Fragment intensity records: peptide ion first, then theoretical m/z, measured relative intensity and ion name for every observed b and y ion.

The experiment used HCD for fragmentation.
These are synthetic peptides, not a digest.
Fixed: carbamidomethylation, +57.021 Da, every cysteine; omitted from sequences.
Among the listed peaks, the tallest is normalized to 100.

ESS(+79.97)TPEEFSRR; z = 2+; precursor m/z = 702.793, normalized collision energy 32
1) 175.12 / 33 = y1
2) 347.69 / 16 = y5^2
3) 418.25 / 8 = y3
4) 460.73 / 100 = y7^2
5) 511.26 / 60 = y8^2
6) 565.32 / 14 = y4
7) 823.41 / 5 = y6
8) 920.46 / 17 = y7
9) 1021.51 / 4 = y8

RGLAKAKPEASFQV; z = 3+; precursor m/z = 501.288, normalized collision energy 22
1) 118.09 / 24 = y1
2) 246.14 / 11 = y2
3) 363.24 / 4 = b7^2
4) 393.21 / 2 = y3
5) 476.29 / 3 = b9^2
6) 511.81 / 7 = b10^2
7) 526.35 / 1 = b5
8) 555.32 / 28 = b11^2
9) 628.86 / 88 = b12^2
10) 692.89 / 100 = b13^2

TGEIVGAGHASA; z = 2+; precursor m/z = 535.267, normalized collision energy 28
1) 159.08 / 26 = b2
2) 177.09 / 3 = y2
3) 288.12 / 100 = b3
4) 335.17 / 4 = y8^2
5) 385.18 / 5 = y4
6) 391.71 / 2 = y9^2
7) 401.20 / 49 = b4
8) 442.20 / 14 = y5
9) 447.23 / 2 = b10^2
10) 456.23 / 1 = y10^2
11) 490.74 / 3 = b11^2
12) 500.27 / 18 = b5
13) 513.24 / 10 = y6
14) 557.29 / 1 = b6
15) 570.26 / 98 = y7
16) 628.33 / 2 = b7
17) 669.33 / 93 = y8
18) 782.42 / 30 = y9
19) 822.41 / 2 = b9
20) 893.45 / 3 = b10
21) 911.46 / 5 = y10
22) 968.48 / 4 = y11

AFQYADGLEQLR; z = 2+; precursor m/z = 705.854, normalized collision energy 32
1) 175.12 / 23 = y1
2) 219.11 / 57 = b2
3) 288.20 / 12 = y2
4) 347.17 / 61 = b3
5) 416.26 / 26 = y3
6) 510.23 / 10 = b4
7) 545.30 / 37 = y4
8) 581.27 / 2 = b5
9) 658.39 / 11 = y5
10) 715.41 / 100 = y6
11) 830.44 / 71 = y7
12) 901.47 / 92 = y8
13) 1064.54 / 93 = y9
14) 1192.60 / 15 = y10